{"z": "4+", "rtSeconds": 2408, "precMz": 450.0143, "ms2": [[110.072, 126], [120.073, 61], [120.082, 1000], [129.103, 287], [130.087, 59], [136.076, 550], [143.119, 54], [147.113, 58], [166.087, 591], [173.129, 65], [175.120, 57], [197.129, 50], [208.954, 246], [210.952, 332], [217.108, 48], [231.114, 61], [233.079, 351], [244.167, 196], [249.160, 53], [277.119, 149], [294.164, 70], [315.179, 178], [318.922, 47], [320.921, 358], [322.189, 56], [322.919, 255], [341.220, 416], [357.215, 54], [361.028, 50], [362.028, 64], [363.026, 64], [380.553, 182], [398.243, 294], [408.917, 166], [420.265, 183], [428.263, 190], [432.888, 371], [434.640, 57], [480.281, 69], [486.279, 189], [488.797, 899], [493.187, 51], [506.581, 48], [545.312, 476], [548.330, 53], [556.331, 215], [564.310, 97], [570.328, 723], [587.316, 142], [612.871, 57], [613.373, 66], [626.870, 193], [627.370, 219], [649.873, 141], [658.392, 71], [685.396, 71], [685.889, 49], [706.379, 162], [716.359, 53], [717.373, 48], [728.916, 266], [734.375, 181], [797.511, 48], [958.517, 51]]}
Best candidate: RTGLAALRHYLFGPPK (almost certain, 99%)
Formula: C84H133N25O19
Monoisotopic mass: 1796.0210 Da
Protein match: ELMO domain-containing protein 3 (ELMOD3, Q96FG2)
Protein's organism: Homo sapiens
Observed mass: 1796.028 Da
What each peak is: immonium H = 110.07, immonium F = 120.08, y1-H2O = 129.10, y1-NH3 = 130.09, immonium Y = 136.08, y1 = 147.11, y2 = 244.17, b3 = 315.18, y3 = 341.22, b10(3+) = 380.55, y4 = 398.24, b8(2+) = 420.27, b4 = 428.26, b9-NH3(2+) = 480.28, b13(3+) = 486.28, b9(2+) = 488.80, y5 = 545.31, b11(2+) = 626.87, b11(2+) 13C = 627.37, y11(2+) = 649.87, y6 = 658.39, y12(2+) = 685.40, b13(2+) = 728.92, y8 = 958.52

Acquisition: Sampled organism(s): Homo sapiens. The protease used was trypsin. Fragmented by HCD.